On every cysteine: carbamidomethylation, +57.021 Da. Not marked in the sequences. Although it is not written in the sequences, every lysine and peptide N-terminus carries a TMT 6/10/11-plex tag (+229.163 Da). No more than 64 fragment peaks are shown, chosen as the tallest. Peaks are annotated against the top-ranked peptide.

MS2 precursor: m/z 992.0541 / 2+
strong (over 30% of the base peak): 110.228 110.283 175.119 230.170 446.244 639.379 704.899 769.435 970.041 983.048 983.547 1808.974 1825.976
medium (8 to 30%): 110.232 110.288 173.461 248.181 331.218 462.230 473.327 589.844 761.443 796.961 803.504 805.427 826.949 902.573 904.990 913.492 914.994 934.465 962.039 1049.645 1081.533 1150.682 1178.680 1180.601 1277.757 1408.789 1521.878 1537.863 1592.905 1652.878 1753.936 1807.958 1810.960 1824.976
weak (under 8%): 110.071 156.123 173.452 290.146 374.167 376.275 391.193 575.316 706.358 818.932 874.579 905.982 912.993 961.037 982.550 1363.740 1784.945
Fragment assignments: 175.119 y1+; 230.170 whole tag; 290.146 y2+; 331.218 b1+; 374.167 y3-NH3+; 391.193 y3+; 446.244 b2+; 462.230 y4+; 575.316 y5+; 589.844 b6++; 639.379 b7++; 704.899 b8++; 706.358 y6+; 761.443 b9++; 769.435 y11++; 796.961 b10++; 803.504 b3+; 805.427 y7+; 826.949 y12++; 874.579 a4+; 902.573 b4+; 904.990 b12++; 934.465 y8+; 983.048 parent-H2O++; 983.547 parent-NH3++; 1049.645 b5+; 1081.533 y9+; 1150.682 a6+; 1178.680 b6+; 1180.601 y10+; 1277.757 b7+; 1408.789 b8+; 1521.878 b9+; 1537.863 y11+; 1592.905 b10+; 1652.878 y12+; 1808.974 b12+
Top hit: TDKVFEVMLATDR
P(correct): 0.99
Mods: only the fixed ones | Chemical formula: C82[13C]8H149N19[15N]2O26S | Theoretical neutral mass: 1982.0912 Da | Precursor mass error: +1.2 ppm | Intensity explained: 67% | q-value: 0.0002 | Species: Homo sapiens | Measured neutral mass: 1982.094 Da | Order taken from the database: none

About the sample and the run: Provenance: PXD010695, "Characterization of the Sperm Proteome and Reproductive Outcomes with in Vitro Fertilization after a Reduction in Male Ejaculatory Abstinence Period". The sample originates from Homo sapiens. Conditions of this sample: material: sperm from semen; clinical group: normal. Protein cleavage by trypsin. MS/MS on Orbitrap Fusion, fragmentation by HCD.